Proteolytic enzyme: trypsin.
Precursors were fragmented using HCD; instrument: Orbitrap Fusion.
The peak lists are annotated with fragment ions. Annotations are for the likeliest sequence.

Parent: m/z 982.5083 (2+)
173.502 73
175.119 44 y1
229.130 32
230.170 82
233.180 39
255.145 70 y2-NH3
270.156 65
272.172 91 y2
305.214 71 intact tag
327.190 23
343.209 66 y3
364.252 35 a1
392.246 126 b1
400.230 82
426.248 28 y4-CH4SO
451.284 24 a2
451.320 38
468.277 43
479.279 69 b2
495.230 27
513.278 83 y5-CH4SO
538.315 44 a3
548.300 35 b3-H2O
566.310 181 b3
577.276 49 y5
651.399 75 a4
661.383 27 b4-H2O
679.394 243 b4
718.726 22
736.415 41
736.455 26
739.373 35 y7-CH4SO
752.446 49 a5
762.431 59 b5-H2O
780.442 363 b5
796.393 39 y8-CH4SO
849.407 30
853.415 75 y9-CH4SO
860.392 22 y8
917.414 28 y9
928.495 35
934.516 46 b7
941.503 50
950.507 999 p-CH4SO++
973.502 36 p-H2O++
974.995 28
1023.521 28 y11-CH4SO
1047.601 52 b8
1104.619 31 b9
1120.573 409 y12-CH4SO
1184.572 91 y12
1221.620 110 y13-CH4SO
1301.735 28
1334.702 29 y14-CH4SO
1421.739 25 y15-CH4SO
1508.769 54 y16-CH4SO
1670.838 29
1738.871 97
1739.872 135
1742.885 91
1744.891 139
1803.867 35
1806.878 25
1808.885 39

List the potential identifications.
[+304.2071]-SSSLTPGLGGPESM[+15.9949]APR (confidence 99%)

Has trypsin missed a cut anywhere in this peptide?
No, none.